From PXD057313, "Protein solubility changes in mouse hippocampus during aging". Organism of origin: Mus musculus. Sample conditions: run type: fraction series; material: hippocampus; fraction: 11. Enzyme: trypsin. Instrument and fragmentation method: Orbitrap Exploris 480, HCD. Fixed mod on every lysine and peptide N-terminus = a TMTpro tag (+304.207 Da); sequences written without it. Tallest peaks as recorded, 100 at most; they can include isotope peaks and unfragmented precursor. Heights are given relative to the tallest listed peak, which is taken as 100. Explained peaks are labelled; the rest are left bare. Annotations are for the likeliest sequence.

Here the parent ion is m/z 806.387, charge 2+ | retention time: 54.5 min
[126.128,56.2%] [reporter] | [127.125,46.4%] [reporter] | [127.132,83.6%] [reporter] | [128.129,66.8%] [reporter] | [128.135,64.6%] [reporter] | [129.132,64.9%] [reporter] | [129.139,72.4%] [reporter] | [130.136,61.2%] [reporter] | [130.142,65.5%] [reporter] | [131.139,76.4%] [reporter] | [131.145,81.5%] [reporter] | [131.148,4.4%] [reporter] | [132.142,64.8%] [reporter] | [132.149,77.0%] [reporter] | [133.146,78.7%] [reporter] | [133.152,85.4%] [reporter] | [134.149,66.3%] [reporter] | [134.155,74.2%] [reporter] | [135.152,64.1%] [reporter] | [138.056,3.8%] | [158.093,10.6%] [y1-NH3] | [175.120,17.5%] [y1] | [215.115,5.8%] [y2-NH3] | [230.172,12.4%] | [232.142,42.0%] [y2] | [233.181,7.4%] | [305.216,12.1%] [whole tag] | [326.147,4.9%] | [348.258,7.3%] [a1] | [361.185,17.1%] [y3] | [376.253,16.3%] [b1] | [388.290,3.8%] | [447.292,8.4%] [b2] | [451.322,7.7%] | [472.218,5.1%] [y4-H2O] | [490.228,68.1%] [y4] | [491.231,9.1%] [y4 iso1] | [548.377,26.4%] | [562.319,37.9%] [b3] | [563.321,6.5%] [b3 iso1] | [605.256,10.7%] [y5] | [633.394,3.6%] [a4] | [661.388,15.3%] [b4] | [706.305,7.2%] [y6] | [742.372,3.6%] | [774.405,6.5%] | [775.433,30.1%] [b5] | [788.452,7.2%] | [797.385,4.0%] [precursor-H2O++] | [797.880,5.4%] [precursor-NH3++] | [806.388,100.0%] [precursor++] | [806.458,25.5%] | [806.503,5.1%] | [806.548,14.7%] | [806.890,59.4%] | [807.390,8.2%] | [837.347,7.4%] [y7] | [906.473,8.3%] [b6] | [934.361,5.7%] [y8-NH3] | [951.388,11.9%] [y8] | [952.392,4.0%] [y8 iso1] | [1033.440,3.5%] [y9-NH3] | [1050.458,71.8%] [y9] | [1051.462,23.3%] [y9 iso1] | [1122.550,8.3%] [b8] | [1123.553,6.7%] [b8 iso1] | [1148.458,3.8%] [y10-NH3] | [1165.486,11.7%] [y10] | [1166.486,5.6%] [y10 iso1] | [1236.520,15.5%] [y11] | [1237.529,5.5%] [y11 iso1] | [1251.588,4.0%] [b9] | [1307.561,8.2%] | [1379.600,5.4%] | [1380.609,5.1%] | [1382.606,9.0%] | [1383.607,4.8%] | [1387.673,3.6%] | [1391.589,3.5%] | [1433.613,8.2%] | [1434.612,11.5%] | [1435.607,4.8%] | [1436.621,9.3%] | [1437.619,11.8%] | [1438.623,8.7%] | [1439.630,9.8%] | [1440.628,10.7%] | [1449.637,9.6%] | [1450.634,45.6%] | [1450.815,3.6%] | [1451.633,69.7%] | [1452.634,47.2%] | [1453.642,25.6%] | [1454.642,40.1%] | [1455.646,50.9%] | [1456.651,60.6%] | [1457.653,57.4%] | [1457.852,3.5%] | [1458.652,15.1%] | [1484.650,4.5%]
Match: AADVNMTDEEGR [almost certain, 99%]
Modified residues: only the fixed ones | Chemical formula: C58[13C]7H107N17[15N]2O26S | Calculated mass: 1610.7531 Da | Cleavages seen: 11 of 11 | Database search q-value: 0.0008 | From protein: Acyl-CoA-binding domain-containing protein 6 (Acbd6, Q9D061) | Measured neutral mass: 1610.759 Da | Residues the ladder does not order: none